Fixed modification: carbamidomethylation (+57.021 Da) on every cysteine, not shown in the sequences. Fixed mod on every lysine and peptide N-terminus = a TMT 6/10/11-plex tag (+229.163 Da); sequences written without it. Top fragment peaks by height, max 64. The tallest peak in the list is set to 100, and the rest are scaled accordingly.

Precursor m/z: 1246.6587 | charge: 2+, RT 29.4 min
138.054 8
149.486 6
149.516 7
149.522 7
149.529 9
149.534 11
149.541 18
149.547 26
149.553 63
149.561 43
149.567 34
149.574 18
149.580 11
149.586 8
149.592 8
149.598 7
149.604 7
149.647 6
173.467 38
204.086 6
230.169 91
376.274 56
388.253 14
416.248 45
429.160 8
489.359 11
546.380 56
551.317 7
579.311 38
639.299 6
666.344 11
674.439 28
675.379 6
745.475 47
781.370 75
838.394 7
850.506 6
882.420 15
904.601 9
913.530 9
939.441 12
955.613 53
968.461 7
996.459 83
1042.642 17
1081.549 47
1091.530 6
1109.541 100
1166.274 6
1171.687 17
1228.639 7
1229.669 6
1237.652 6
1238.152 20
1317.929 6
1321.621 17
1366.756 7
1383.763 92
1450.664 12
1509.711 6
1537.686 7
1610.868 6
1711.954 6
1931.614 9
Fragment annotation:
  376.274 y1 +K
  489.359 y2 +L
  546.380 y3 +G
  674.439 y4 +Q
  745.475 y5 +A
  955.613 y7 +PI
  1042.642 y8 +S
  1171.687 y9 +E
  1383.763 y11 +PD
  416.248 b1 +W
  579.311 b2 +Y
  666.344 b3 +S
  781.370 b4 +D
  882.420 b5 +T
  939.441 b6 +G
  996.459 b7 +G
  1109.541 b8 +I
  1321.621 b10 +PD
  1450.664 b11 +E
  1537.686 b12 +S
  1091.530 b8-H2O
  388.253 a1
  551.317 a2
  968.461 a7
  1081.549 a8
  1509.711 a12
  1237.652 parent-H2O 2+
  1238.152 parent-NH3 2+
  429.160 internal PDES
  639.299 internal PDESPI
  230.169 cleaved tag
First choice: WYSDTGGIPDESPIAQGLK (confidence 99%)
Modified residues: only the fixed ones | Elemental formula: C107[13C]8H176N24[15N]2O35 | Calculated monoisotopic mass: 2491.3000 Da | Precursor error: +1.1 ppm | Bonds covered: 16 of 18 | From protein: Methyltransferase-like protein (CTHT_0004390, G0RZV9) | Protein positions: 218-236 | Precursor neutral mass: 2491.303 Da | Residues whose order the peaks leave open: P9-D10, P13-I14

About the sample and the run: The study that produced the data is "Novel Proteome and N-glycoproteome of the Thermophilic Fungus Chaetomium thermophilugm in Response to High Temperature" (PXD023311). The specimen is from Thermochaetoides thermophila. The protease here was trypsin. Acquisition details: instrument Q Exactive Plus, fragmentation HCD.